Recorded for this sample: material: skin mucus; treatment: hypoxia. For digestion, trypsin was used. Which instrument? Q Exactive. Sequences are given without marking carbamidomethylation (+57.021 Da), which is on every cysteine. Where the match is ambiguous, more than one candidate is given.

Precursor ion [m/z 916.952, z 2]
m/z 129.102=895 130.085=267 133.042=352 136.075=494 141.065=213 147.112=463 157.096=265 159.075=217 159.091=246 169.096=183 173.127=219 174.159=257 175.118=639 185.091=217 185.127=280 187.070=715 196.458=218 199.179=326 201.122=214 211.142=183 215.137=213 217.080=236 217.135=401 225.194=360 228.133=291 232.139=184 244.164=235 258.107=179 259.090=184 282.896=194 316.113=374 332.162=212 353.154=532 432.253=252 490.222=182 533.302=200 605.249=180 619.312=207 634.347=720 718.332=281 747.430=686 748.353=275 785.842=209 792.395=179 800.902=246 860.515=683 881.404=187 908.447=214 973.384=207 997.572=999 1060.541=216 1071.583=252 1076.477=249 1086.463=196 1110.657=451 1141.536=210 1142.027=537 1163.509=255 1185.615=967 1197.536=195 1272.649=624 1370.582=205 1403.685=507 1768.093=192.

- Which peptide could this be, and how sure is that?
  {"TMCDNTLHLLTTTVGR": "99%"}

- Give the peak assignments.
  997.572 [y9]; 634.347 [y6]; 747.430 [y7]; 860.515 [y8]; 175.118 [y1]; 1110.657 [y10]; 133.042 [imm. C(cam)]; 432.253 [y4]; 800.902 [y14^2]; 973.384 [b8]; 533.302 [y5]; 1086.463 [b9]; 232.139 [y2]; 792.395 [y14-NH3^2]
Likely also present: GEELMSPLNLEQASSAR/2 at m/z 916.45, with 187.070 [b2]; 316.113 [b3]; 619.312 [y6]; 748.353 [y7]; 1185.615 [y11]; 1272.649 [y12]; 1403.685 [y13]